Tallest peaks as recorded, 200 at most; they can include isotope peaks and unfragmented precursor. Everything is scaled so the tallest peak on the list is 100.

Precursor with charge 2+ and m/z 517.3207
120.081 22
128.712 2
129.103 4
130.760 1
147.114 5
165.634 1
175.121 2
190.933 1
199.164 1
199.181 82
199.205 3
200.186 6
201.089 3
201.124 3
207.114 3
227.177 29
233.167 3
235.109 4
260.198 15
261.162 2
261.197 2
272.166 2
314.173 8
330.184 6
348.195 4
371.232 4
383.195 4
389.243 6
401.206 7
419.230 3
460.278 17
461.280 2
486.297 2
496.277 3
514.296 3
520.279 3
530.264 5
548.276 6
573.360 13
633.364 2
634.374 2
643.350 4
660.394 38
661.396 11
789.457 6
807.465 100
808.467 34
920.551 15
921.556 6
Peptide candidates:
#1 LLFSIAELK - 99%
Modified residues: none | Molecular formula: C50H84N10O13 | Calculated mass: 1032.6219 Da | Matched intensity: 90% | Bonds covered: 8 of 8 | Observed mass: 1032.627 Da
Peak labels: 147.114 = y1 | 260.198 = y2 | 389.243 = y3 | 460.278 = y4 | 573.360 = y5 | 660.394 = y6 | 807.465 = y7 | 920.551 = y8 | 227.177 = b2 | 129.103 = y1-H2O | 371.232 = y3-H2O | 789.457 = y7-H2O | 199.181 = a2 | 201.089 = internal AE | 201.124 = internal SI | 207.114 = internal FS-CO | 233.167 = internal LF-CO | 235.109 = internal FS | 261.162 = internal LF | 314.173 = internal IAE | 330.184 = internal LFS-H2O | 348.195 = internal LFS | 401.206 = internal SIAE | 419.230 = internal FSIA | 461.280 = internal LFSI | 120.081 = immonium F | 200.186 = a2 iso1 | 661.396 = y6 iso1 | 808.467 = y7 iso1 | 921.556 = y8 iso1

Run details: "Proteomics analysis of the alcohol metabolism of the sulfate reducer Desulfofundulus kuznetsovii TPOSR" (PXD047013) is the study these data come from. Taxon: Desulfofundulus sp. TPOSR. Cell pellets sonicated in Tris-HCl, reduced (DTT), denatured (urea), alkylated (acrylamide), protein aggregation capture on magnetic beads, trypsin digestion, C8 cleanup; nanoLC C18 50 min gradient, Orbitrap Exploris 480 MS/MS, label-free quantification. Sample details: strain: TPOSR (DSM 110707); genome: GCF_011393055.1; material: cells; treatment: lactate (20 mM) as electron donor; time: mid-exponential phase. Proteolysis: trypsin. Instrument = Orbitrap Exploris 480; fragmentation = HCD.